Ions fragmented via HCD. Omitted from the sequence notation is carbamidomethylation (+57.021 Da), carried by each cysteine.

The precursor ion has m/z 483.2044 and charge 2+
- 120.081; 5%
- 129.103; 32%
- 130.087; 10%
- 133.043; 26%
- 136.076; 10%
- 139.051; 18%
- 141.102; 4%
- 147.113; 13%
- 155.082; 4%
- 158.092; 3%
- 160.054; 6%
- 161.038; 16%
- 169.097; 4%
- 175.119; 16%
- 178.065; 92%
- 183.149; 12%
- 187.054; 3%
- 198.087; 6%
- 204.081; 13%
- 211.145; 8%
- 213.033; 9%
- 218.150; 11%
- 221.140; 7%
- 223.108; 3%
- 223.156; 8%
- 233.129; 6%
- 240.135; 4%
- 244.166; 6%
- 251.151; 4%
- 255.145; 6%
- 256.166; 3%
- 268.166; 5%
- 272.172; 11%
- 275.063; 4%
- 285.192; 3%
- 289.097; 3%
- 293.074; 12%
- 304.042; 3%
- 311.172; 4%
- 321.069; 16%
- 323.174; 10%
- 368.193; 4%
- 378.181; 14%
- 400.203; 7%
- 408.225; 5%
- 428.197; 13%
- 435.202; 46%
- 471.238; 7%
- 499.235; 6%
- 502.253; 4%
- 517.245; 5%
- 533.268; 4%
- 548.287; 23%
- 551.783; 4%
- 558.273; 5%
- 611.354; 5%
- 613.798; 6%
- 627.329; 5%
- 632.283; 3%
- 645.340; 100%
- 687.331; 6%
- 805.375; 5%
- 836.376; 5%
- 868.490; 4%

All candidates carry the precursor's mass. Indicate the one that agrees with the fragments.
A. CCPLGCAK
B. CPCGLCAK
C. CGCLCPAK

A

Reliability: high, 99%
Peak assignments:
- y1 +K, 147.113
- y2 +A, 218.150
- y3 +C, 378.181
- y4 +G, 435.202
- y5 +L, 548.287
- y6 +P, 645.340
- y6++, 323.174
- y7 +C, 805.375
- b2 +CC, 321.069
- y1-H2O, 129.103
- y1-NH3, 130.087
- a1, 133.043
- a2, 293.074
- int PLG, 268.166
- int GCA, 289.097
- int CPLG, 428.197
- int PLGCA, 499.235